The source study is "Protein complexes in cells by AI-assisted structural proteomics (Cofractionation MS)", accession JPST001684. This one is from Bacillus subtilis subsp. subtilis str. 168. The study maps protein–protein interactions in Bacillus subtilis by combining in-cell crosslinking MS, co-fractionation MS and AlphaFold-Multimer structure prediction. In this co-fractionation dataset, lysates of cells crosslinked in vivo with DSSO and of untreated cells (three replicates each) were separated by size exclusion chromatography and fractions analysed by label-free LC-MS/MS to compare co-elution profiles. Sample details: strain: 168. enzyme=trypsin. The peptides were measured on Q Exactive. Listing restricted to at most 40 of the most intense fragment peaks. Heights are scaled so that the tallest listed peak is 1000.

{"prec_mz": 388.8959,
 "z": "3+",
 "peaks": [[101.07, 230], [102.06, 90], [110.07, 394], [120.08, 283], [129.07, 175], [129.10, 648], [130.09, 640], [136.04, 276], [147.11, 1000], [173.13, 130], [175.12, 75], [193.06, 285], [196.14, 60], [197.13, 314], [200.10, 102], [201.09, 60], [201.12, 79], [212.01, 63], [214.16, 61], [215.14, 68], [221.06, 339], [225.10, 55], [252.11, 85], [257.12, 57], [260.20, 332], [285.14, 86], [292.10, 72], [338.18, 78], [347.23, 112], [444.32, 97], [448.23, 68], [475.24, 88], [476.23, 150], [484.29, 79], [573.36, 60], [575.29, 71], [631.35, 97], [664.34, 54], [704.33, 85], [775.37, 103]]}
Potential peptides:
1) QLNHVEAIIK (confidence 90%)
Molecular formula: C52H89N15O15
Mass error: -0.3 ppm
Intensity explained: 59%
Backbone bonds with an ion: 4 of 9
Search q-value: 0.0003
Precursor neutral mass: 1163.666 Da
Fragment annotation: 147.11: y1+; 129.10: y1-H2O+; 130.09: y1-NH3+; 110.07: imm. H; 260.20: y2+; 101.07: a1+; 476.23: b4-NH3+; 775.37: b7-NH3+; 444.32: y4+; 102.06: imm. E; 475.24: b4-H2O+; 704.33: b6-NH3+; 252.11: internal NH; 338.18: b3-H2O+; 575.29: b5-NH3+; 214.16: a2+; 201.09: internal EA; 573.36: y5+